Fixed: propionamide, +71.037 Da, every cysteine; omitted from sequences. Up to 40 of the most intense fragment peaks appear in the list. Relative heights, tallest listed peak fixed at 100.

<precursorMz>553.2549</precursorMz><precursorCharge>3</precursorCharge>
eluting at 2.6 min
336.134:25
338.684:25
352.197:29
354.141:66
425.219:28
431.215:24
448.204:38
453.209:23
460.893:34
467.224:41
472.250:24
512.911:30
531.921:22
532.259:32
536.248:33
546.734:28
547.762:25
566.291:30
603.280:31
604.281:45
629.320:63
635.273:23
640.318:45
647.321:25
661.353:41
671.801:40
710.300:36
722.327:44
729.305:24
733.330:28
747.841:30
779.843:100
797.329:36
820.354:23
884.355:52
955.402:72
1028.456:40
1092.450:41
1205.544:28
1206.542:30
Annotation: 352.197 = internal-THI | 354.141 = internal-DTH | 431.215 = b8^2 | 448.204 = y11^3 | 453.209 = b4 | 467.224 = internal-DTHI | 472.250 = y4-CH4SO | 531.921 = precursor-CH4SO^3 | 532.259 = precursor-CH4SO^3 iso1 | 536.248 = y4 | 546.734 = y9^2 | 566.291 = b5 | 603.280 = y10^2 | 635.273 = b11^2 | 671.801 = y11^2 | 710.300 = y5 | 722.327 = y12^2 | 733.330 = y6-CH4SO | 747.841 = y13-CH4SO^2 | 779.843 = y13^2 | 797.329 = y6 | 884.355 = y7 | 955.402 = y8 | 1028.456 = y9-CH4SO | 1092.450 = y9 | 1205.544 = y10 | 1206.542 = y10 iso1
Candidate: VDTHIHASSCM(+15.99)NQK, probability 99%
Mods: oxidation on M11; Molecular formula: C66H108N22O24S2; Bonds covered: 11 of 13; Protein: AMP deaminase 2 (AMPD2, Q01433); Stretches of unproven order: N12-K14

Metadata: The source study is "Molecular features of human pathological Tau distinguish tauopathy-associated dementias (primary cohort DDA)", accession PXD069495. Sample origin: Homo sapiens. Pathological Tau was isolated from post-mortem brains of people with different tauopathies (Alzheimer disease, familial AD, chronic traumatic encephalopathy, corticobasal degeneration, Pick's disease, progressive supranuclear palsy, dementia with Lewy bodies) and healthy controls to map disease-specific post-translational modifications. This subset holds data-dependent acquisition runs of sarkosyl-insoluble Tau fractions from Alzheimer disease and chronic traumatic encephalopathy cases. Digestion of the proteins employed trypsin. Which instrument? timsTOF Pro.